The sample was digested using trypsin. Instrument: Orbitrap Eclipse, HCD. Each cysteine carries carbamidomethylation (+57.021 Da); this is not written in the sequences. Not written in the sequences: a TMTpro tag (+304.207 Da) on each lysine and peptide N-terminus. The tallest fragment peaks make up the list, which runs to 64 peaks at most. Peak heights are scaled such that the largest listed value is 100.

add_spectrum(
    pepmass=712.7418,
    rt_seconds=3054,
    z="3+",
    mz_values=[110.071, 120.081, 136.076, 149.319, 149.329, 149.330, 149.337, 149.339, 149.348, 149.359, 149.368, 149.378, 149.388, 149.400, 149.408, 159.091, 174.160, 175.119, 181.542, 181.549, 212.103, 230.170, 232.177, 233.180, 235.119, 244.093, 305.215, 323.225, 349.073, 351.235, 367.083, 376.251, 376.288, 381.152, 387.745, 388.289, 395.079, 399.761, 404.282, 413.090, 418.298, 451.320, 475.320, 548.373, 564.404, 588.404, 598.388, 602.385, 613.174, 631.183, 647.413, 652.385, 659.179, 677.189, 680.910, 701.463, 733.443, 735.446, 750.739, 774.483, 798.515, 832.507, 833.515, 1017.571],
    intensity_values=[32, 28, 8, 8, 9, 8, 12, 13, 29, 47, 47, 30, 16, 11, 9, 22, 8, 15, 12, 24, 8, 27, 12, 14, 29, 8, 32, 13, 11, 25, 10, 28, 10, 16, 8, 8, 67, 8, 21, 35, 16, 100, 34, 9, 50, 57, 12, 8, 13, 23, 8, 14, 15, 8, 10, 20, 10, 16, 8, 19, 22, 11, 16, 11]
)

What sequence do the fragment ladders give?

The precursor ion at m/z 712.7418 carries charge 3+, so its neutral mass is 2135.204 Da.

y series, C-terminal end first, starting from the mass of water plus a proton (19.018):
y1 451.320: +432.302 = K(+304.21)
y2 564.404: +113.084 = L/I
y3 701.463: +137.059 = H
y4 798.515: +97.052 = P
From the final y ion to the whole peptide (MH+): 1337.70 = unidentified residues

Here is the b series, read from the N-terminus and starting from a proton (1.007):
b1 376.251: +375.244 = A with the terminal +304.21
b2 475.320: +99.069 = V
b3 588.404: +113.084 = L/I
b4 774.483: +186.079 = W
b6 1017.571: +243.088 = maybe D + Q, or E + N, or G + W; order not shown

b 1017.571 plus y 798.515 differs from the neutral mass plus two protons by 321.13 = unidentified residues

Reading, N- to C-terminus: AVLW[243.088][321.13]PHLK (unresolved stretches are given as masses). Mass does not tell L from I, so L stands for either.

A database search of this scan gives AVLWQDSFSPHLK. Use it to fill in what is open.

243.088: QD, 243.086 by calculation
321.13: SFS, 321.132 by calculation
Its calculated mass is 2135.202 Da, and the precursor gives 2135.204.

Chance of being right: 0.99
Peak identities:
| m/z | ion |
|---|---|
| 451.320 | y1+ +K |
| 564.404 | y2+ +L |
| 701.463 | y3+ +H |
| 351.235 | y3++ |
| 798.515 | y4+ +P |
| 399.761 | y4++ |
| 376.251 | b1+ +A |
| 475.320 | b2+ +V |
| 588.404 | b3+ +L |
| 774.483 | b4+ +W |
| 1017.571 | b6+ +QD |
| 110.071 | H immonium |
| 120.081 | F immonium |
| 159.091 | W immonium |
| 305.215 | tag ion |